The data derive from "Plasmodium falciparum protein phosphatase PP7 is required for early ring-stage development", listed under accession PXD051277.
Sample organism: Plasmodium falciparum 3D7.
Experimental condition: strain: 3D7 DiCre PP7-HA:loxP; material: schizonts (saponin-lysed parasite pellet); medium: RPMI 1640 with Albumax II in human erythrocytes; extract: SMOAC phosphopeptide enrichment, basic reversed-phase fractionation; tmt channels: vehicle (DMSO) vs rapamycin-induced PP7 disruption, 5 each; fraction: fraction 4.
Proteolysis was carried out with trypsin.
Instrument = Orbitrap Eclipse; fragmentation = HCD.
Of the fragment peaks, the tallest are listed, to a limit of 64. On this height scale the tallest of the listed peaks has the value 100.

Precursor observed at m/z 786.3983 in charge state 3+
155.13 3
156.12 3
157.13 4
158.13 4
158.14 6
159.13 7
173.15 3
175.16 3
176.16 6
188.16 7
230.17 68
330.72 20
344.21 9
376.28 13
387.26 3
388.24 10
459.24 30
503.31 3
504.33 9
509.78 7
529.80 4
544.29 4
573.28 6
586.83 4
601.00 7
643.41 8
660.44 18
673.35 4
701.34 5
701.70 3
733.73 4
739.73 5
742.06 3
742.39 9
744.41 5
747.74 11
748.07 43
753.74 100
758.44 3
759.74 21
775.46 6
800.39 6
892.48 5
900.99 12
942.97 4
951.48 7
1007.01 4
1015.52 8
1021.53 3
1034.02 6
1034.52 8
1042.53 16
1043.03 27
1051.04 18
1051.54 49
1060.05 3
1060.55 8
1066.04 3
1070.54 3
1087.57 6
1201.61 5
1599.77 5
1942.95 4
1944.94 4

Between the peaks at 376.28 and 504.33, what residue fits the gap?
For a gap of 128.05, the match is glutamine (Q), with residue mass 128.06.

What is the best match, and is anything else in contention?
[TMT6plex]-NDNQK[TMT6plex]NS[Phospho]NEDRQK[TMT6plex] (99%)

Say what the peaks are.
cleaved tag: 230.17
y3(2+): 330.72
b1: 344.21
y1: 376.28
y4(2+): 388.24
b2: 459.24
y2: 504.33
y6(2+): 509.78
b5(2+): 529.80
y7-H3PO4(2+): 544.29
b3: 573.28
b6(2+): 586.83
y3-NH3: 643.41
y3: 660.44
a4: 673.35
b4: 701.34
parent-H3PO4(3+): 753.74
y4-NH3: 758.44
y4: 775.46
b10-H3PO4(2+): 800.39
y11-H3PO4(2+): 900.99
y7-H3PO4: 1087.57
y8-H3PO4: 1201.61
b10-H3PO4: 1599.77